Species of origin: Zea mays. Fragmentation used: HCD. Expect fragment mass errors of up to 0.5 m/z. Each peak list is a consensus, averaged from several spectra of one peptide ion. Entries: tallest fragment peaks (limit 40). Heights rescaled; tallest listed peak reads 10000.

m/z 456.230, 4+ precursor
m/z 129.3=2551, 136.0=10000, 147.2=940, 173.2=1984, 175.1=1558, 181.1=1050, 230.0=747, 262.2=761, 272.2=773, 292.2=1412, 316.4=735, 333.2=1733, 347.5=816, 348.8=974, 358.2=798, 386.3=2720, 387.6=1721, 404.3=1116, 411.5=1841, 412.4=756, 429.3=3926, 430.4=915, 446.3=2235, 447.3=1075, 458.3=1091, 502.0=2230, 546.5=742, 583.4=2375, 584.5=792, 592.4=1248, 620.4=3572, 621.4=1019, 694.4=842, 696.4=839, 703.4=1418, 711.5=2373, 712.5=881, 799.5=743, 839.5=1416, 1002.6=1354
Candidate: RDNAYTVYQQHLASR
Confidence: high
Other possibilities: none found
Modified residues: none
Monoisotopic mass: 1820.8918 Da
Explained intensity: 68%
Backbone bonds with an ion: 10 of 14
Protein's organism: Zea mays
Order not shown by the fragments: R1-D2, A4-V7
Marked peaks: imm(Y) 136.0 | y1 175.1 | y2 262.2 | b2 272.2 | y5^2 292.2 | y3-NH3 316.4 | y3 333.2 | a3 358.2 | b3 386.3 | y4-NH3 or a4 429.3 | y4 446.3 | y8^2 502.0 | y5 583.4 | y5+i 584.5 | a5 592.4 | b10^2 or b5 620.4 | y6-NH3 694.4 | b6-H2O 703.4 | y6 711.5 | y6+i 712.5 | y7 839.5 | y8 1002.6